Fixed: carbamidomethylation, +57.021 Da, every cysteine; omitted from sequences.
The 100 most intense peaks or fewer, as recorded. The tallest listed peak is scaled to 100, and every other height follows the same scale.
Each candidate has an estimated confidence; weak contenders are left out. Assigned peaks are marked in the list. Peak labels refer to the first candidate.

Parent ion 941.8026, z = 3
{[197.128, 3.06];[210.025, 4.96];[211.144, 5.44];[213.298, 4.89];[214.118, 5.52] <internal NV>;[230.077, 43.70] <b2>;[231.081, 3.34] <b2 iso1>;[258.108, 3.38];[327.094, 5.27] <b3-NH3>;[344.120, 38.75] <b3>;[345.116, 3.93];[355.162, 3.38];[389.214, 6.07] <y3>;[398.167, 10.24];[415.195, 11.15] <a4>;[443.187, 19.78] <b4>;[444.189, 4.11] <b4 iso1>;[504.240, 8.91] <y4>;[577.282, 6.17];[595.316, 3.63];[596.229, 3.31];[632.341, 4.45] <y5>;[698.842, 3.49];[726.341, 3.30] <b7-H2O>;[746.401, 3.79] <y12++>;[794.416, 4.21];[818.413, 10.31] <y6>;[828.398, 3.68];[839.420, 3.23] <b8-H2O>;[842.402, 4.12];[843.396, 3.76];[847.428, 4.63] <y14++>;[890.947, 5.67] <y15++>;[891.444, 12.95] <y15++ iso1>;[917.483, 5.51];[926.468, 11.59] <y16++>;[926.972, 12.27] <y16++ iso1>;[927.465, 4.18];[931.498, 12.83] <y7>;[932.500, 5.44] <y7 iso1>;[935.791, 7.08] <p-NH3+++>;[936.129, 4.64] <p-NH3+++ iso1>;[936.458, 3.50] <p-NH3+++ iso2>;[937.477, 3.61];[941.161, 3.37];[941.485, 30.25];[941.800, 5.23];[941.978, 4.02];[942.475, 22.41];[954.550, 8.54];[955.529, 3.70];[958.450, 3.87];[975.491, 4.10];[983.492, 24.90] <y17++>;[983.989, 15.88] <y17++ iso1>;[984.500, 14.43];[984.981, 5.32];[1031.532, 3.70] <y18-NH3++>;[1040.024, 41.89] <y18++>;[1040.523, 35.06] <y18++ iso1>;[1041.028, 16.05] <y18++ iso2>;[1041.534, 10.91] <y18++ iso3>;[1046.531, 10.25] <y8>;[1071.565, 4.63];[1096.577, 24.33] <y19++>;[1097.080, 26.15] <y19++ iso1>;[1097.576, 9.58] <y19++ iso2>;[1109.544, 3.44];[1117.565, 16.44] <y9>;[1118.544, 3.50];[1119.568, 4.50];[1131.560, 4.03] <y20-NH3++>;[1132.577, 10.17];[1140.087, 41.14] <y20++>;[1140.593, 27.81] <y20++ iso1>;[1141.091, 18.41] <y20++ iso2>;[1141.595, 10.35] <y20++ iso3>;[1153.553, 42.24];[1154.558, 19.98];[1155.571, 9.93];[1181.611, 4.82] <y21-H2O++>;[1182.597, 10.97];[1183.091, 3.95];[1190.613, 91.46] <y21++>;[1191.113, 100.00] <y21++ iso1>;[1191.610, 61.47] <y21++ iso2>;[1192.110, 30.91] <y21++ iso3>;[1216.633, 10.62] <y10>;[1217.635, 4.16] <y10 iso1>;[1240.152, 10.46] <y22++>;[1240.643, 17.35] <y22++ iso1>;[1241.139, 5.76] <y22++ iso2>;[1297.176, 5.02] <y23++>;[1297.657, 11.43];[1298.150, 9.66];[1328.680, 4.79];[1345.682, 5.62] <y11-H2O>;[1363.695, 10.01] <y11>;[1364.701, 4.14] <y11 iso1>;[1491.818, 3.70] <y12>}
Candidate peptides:
  NDNVTSLLNASSDKFVADLWKDVDR isolated at M+1	0.90
PTMs: none | Chemical formula: C122H192N34O43 | Matched intensity: 74% | Backbone bonds with an ion: 20 of 24 | Protein match: Myosin-11 (MYH11, P35749) | Residues: 600-624 | Species: Homo sapiens | Observed mass: 2822.386 Da (M+1 peak) | Order taken from the database: N1-D2, S12-D13, V23-R25

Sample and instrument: The sample material stems from Homo sapiens. Sample conditions: material: lung tissue; clinical group: adjacent non-malignant lung tissue; method: nanoLC-MS/MS, Q Exactive Plus, data-dependent, label-free. Note that fragmentation was by HCD.